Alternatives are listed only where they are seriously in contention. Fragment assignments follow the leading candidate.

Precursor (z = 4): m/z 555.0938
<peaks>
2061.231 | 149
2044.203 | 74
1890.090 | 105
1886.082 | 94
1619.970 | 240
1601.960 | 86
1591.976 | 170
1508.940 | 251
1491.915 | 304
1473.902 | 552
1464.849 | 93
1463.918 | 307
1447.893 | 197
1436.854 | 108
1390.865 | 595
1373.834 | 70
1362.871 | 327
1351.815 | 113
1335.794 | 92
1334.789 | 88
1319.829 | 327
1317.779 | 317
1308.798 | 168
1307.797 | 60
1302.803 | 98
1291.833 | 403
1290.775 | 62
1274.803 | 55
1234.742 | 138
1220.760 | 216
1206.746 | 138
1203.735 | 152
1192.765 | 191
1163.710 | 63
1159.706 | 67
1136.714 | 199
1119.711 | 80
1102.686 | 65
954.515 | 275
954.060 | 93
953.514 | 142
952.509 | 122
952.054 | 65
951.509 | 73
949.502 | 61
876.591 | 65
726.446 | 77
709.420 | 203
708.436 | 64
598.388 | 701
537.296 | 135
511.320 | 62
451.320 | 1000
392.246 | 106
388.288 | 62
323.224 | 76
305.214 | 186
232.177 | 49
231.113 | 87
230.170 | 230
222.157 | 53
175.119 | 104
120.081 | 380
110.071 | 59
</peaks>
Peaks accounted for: {"y1+": 451.320, "y2+": 598.388, "y3+": 726.446, "b4+": 1119.711, "b5+": 1220.760, "b6+": 1319.829, "b7+": 1390.865, "b8+": 1491.915, "b9+": 1619.970, "y3-H2O+": 708.436, "y3-NH3+": 709.420, "b2-NH3+": 876.591, "b4-NH3+": 1102.686, "b5-NH3+": 1203.735, "b6-NH3+": 1302.803, "b7-NH3+": 1373.834, "b8-H2O+": 1473.902, "b9-H2O+": 1601.960, "a5+": 1192.765, "a6+": 1291.833, "a7+": 1362.871, "a8+": 1463.918, "a9+": 1591.976, "imm. F": 120.081, "whole tag": 305.214}
Matches:
1. (tmtpro)-K(tmtpro)RPETVATQFK(tmtpro)	almost certain, 99%
PTMs: a TMTpro tag on the N-terminus, a TMTpro tag on K1 and a TMTpro tag on K11
Theoretical neutral mass: 2216.3463 Da
Precursor mass error: -0.1 ppm
Share of listed intensity explained: 60%
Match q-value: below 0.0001
Taxon: Mus musculus
Precursor neutral mass: 2216.346 Da
Order taken from the database: K1-E4

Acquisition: This one is from Mus musculus. Experimental condition: material: chondrocytes; extract: total protein (unenriched); fraction: 06. Proteins were digested with trypsin. The peptides were measured on Orbitrap Fusion Lumos.